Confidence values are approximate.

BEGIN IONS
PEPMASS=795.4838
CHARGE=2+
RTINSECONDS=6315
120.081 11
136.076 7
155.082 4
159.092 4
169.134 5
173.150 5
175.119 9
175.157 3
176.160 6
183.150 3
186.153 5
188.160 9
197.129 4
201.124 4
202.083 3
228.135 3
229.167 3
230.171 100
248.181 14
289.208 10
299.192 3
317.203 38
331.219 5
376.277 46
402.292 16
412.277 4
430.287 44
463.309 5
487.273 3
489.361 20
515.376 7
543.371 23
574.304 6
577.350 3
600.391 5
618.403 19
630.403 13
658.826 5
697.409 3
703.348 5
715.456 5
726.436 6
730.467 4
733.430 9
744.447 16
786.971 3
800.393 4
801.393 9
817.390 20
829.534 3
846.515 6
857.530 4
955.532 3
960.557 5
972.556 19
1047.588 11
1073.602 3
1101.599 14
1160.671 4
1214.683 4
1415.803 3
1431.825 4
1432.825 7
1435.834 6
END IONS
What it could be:
* [TMT6plex]-SLLSNLDEIK[TMT6plex]: near certain, 99%
Modifications: a TMT 6/10/11-plex tag on the N-terminus and a TMT 6/10/11-plex tag on K10
Theoretical neutral mass: 1588.9442 Da
Error: +5.6 ppm
Intensity explained: 71%
Backbone bonds with an ion: 9 of 9
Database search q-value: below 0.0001
Source protein: Programmed cell death 6-interacting protein (Pdcd6ip, Q9WU78)
Taxon: Mus musculus
Order taken from the database: none
Peak annotations: 230.171 [cleaved tag], 376.277 [y1], 430.287 [b2], 317.203 [b1], 543.371 [b3], 489.361 [y2], 618.403 [y3], 972.556 [b7], 744.447 [b5], 402.292 [a2], 1101.599 [b8], 630.403 [b4], 1047.588 [y7], 289.208 [a1], 733.430 [y4], 515.376 [a3], 726.436 [b5-H2O], 846.515 [y5], 600.391 [y3-H2O], 960.557 [y6], 412.277 [b2-H2O], 201.124 [int LS], 1214.683 [b9], 1160.671 [y8], 857.530 [b6], 1073.602 [a8], 228.135 [int NL], 955.532 [b7-NH3], 829.534 [a6], 202.083 [int SN], 786.971 [precursor-NH3²⁺]

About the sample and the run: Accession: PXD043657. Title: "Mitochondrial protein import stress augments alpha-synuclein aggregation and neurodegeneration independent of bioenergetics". Organism: Mus musculus. Sample conditions: material: spinal cord, Triton X-100 insoluble fraction; extract: 0.5% Triton X-100 insoluble fraction. Peptides were produced with trypsin as the protease. The peptides were measured on Orbitrap Fusion Lumos.